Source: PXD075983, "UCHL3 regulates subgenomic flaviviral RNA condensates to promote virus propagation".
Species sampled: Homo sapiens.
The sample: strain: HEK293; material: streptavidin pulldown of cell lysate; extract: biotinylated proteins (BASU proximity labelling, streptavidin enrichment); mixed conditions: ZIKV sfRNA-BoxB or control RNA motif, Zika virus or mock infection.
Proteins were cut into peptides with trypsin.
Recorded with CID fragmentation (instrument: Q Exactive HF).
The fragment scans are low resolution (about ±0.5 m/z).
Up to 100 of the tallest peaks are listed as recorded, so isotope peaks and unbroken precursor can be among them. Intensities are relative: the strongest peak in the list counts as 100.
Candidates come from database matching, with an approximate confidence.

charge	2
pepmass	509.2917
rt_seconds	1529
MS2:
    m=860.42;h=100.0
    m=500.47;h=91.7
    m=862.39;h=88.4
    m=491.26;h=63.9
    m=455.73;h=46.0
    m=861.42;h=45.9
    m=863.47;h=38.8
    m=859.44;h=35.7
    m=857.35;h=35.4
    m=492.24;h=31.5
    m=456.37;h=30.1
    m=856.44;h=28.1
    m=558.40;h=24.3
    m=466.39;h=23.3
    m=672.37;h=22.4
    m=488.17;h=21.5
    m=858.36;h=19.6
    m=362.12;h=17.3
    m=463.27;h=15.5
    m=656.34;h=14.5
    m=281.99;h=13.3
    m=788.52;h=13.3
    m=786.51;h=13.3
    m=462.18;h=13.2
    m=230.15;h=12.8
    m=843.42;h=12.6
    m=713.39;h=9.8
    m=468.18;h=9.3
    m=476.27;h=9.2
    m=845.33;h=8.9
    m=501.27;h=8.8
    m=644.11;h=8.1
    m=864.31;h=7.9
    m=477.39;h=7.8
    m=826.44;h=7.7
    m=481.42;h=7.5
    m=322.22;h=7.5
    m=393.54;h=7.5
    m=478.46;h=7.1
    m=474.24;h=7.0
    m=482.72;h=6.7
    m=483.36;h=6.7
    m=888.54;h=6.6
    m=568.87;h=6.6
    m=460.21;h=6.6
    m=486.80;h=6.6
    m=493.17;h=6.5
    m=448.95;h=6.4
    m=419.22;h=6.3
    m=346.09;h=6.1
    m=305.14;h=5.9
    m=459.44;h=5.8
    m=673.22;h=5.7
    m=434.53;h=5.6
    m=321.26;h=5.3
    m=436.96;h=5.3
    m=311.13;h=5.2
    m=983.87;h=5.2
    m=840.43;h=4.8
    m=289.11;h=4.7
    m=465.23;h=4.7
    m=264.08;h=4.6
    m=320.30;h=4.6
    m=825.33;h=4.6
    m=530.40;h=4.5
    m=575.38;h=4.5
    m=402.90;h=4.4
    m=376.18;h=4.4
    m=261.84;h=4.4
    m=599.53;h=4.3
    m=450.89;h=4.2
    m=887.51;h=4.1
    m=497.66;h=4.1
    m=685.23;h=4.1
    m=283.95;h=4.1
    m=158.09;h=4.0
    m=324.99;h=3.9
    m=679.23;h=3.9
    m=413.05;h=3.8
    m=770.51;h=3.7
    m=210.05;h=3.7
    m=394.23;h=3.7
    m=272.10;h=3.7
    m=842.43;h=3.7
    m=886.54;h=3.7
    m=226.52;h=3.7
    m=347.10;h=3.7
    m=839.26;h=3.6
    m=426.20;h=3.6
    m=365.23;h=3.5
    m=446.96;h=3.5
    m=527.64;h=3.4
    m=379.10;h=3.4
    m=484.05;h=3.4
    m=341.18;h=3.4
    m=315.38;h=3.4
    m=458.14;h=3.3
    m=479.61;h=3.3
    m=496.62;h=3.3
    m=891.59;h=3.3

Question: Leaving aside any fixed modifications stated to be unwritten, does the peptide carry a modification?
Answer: The answer is yes: a TMTpro tag on the N-terminus.

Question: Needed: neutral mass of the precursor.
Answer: 1016.569 Da, which is the difference m/z − 1.00728 multiplied by 2.

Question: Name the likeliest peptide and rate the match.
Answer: (tmtpro)-GPVNGGGR 98%

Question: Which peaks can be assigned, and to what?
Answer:
y3	289.11
y4	346.09
y5	460.21
y7	656.34
b1	362.12
b3	558.40
b4	672.37
b6	786.51
b7	843.42
y1-NH3	158.09
y3-NH3	272.10
b7-NH3	826.44
a3	530.40
prec-H2O²⁺	500.47
b4 isotope	673.22